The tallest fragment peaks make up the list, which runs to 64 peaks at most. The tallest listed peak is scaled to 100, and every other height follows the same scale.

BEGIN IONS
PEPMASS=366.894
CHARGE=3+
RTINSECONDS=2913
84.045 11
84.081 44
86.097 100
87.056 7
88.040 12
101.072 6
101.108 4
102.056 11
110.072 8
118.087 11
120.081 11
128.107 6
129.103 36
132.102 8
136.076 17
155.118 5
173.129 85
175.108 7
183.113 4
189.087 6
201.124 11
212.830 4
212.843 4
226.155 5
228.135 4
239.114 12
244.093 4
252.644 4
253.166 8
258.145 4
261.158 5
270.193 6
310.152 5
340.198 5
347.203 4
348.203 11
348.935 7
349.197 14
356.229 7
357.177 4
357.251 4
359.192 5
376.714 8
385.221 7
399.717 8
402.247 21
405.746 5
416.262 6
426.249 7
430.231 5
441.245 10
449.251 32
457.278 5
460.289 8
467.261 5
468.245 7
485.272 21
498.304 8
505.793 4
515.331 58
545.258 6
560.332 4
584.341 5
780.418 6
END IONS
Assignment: KLNEVIRQV
How sure: 99%
Molecular formula: C48H87N15O14 | Theoretical neutral mass: 1097.6557 Da | Bond coverage: 5 of 8
Identified fragments: 84.05 -> imm E-H2O; 84.08 -> imm K-NH3; 86.10 -> imm L/I; 87.06 -> imm N; 101.07 -> imm Q; 101.11 -> a_1+; 102.06 -> imm E; 118.09 -> y_1+; 228.14 -> y_2-H2O+; 356.23 -> b_3+; 357.18 -> internal LNE; 385.22 -> y_3-NH3+; 402.25 -> y_3+; 457.28 -> a_4+; 467.26 -> b_4-H2O+; 468.25 -> b_4-NH3+; 485.27 -> b_4+; 498.30 -> y_4-NH3+; 515.33 -> y_4+; 584.34 -> b_5+

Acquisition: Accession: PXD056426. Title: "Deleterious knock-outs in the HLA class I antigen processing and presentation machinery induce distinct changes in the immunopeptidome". The sample was sourced from Homo sapiens. The study examines how knocking out single genes of the HLA class I antigen processing and presentation machinery (B2M, TAP1, TAP2, TAPBP, IRF2, PDIA3, ERAP1, GANAB, SPPL3, CANX, CALR) in isogenic HAP1 cells changes the presented immunopeptidome compared with wild type cells. Three biological replicates per clone were immunoprecipitated for HLA-I peptides and measured by DDA and DIA, alongside shotgun proteomics. Sample details: strain: HAP1; material: cultured cells; extract: HLA class I immunopeptides (W6/32 immunoprecipitation). Data were acquired on peptides that had not been treated with a protease. Instrument = Q Exactive HF; fragmentation = HCD.